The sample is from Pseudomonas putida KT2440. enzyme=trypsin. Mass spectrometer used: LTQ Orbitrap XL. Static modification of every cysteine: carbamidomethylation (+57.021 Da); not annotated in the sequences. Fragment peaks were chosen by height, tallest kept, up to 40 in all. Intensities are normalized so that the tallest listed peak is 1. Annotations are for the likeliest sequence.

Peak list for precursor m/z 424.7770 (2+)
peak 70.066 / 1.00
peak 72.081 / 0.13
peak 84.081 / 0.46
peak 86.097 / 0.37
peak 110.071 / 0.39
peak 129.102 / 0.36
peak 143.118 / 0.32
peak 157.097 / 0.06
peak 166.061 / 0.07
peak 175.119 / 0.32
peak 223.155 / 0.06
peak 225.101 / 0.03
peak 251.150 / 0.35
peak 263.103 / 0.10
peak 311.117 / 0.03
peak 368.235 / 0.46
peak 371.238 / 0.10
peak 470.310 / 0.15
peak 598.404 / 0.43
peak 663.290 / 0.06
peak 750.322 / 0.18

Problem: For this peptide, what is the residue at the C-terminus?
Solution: R = arginine.

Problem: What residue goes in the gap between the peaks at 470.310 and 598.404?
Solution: They sit 128.094 apart, and that matches lysine (K) (residue mass 128.095).

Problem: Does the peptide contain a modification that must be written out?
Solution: No, none.

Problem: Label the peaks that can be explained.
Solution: imm. P = 70.066; y6++ = 368.235; imm. K-NH3 = 84.081; y5 = 598.404; imm. H = 110.071; imm. L/I = 86.097; b2 = 251.150; y1 = 175.119; y4 = 470.310; imm. V = 72.081; y3 = 371.238; a2 = 223.155

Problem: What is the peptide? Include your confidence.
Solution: {"LHKVPVR": 0.99}

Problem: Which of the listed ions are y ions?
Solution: y1, y3, y4, y5 and y6.